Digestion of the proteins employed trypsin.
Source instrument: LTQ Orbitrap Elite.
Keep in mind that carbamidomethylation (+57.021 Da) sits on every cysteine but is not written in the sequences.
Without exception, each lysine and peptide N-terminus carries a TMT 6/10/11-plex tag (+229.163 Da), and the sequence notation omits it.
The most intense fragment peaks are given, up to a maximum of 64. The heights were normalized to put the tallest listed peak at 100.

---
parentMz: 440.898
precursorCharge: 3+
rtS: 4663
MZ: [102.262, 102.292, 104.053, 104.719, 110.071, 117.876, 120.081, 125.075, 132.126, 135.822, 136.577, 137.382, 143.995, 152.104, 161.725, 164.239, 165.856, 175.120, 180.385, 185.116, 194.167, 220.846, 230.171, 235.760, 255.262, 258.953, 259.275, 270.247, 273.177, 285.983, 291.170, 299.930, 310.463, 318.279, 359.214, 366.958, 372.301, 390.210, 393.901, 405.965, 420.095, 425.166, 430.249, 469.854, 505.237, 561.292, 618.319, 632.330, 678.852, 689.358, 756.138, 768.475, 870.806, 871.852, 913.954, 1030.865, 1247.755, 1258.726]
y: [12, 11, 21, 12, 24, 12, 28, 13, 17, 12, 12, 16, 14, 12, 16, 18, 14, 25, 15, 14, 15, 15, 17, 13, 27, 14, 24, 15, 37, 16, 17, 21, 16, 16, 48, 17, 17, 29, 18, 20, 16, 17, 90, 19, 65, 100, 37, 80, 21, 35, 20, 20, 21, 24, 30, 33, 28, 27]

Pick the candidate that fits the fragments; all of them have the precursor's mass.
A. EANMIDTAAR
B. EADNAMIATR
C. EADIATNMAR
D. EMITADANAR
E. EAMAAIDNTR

E, which is EAMAAIDNTR. Matching b and y ions: 3 for A, 3 for B, 3 for C, 2 for D and 9 for E.

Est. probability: 0.99
Peak identities:
mz,ion
104.053,imm. M
175.120,y1
230.171,tag ion
359.214,b1
390.210,y3
430.249,b2
505.237,y4
561.292,b3
618.319,y5
632.330,b4
689.358,y6